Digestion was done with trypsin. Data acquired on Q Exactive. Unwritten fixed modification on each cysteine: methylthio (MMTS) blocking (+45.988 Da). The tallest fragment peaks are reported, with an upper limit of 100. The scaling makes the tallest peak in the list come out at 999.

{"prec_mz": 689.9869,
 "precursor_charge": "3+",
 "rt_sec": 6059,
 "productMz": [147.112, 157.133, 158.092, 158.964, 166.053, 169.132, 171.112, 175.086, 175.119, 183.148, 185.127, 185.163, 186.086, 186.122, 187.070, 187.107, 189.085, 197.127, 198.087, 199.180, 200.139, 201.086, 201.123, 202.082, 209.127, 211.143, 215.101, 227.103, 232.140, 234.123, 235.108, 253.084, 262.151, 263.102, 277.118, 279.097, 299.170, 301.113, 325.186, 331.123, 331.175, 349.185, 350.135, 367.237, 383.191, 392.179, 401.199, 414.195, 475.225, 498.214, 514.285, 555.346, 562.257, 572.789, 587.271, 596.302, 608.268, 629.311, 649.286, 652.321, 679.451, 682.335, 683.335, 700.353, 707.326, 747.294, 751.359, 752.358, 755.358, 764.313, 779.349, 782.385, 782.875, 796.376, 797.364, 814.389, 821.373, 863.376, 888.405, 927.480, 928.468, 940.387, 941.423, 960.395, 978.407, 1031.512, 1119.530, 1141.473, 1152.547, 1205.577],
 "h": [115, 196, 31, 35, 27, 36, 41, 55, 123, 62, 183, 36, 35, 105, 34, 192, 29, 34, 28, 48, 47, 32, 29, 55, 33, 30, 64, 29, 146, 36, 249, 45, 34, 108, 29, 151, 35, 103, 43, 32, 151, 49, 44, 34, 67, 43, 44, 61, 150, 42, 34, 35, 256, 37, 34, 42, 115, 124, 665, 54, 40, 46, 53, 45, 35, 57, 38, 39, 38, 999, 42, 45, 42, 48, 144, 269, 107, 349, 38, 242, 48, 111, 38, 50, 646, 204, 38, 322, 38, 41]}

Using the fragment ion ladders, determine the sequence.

In neutral form, the 3+ precursor at m/z 689.9869 has a mass of 2066.939 Da.

y ladder (C-terminus first), start = water + proton (19.018):
y1 175.119: +156.101 = R
y2 232.140: +57.021 = G
y4 475.225: +243.085 = possibly D + Q, or E + N, or G + W
y5 562.257: +87.032 = S
y6 649.286: +87.029 = S
y7 764.313: +115.027 = D
y8 863.376: +99.063 = V
y9 978.407: +115.031 = D
y10 1141.473: +163.066 = Y
Whole peptide (MH+) minus the last y ion: 926.47 = residues left unassigned

b ions: N-terminus first, starting mass one proton (1.007):
b2 185.127: +184.120 = possibly A + L/I
b4 401.199: +216.072 = possibly D + T, or E + S
b5 514.285: +113.086 = L/I
b6 629.311: +115.026 = D
b7 700.353: +71.042 = A
b8 814.389: +114.036 = N
b9 927.480: +113.091 = L/I
b11 1205.577: +278.097 = possibly D + Y, or F + M

Reading, N- to C-terminus: {184.120}{216.072}LDANLYDVDSS{243.085}GR (unresolved stretches are given as masses). Any L could be I.

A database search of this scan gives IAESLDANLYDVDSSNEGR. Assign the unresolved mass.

IA accounts for the 184.120 gap (calc. 184.121).
ES accounts for the 216.072 gap (calc. 216.075).
NE accounts for the 243.085 gap (calc. 243.086).
Peptide mass: 2066.939 Da (calculated).

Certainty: near certain
Peak annotations: {"764.313": "y7", "649.286": "y6", "978.407": "y9", "863.376": "y8", "1141.473": "y10", "814.389": "b8", "562.257": "y5", "927.480": "b9", "157.133": "a2", "187.107": "int DV-CO", "185.127": "b2", "279.097": "int YD", "475.225": "y4", "232.140": "y2", "797.364": "b8-NH3", "629.311": "b6", "175.119": "y1", "301.113": "int DAN", "383.191": "b4-H2O", "215.101": "int DV", "414.195": "int LDAN", "747.294": "y7-NH3", "202.082": "int SN", "960.395": "y9-H2O", "796.376": "b8-H2O", "682.335": "b7-H2O", "700.353": "b7", "401.199": "b4", "392.179": "int LYD", "1205.577": "b11", "186.086": "int AN", "299.170": "int ANL", "187.070": "int DA", "514.285": "b5", "331.123": "int SNE", "201.086": "int AE", "158.092": "y1-NH3", "201.123": "int SL"}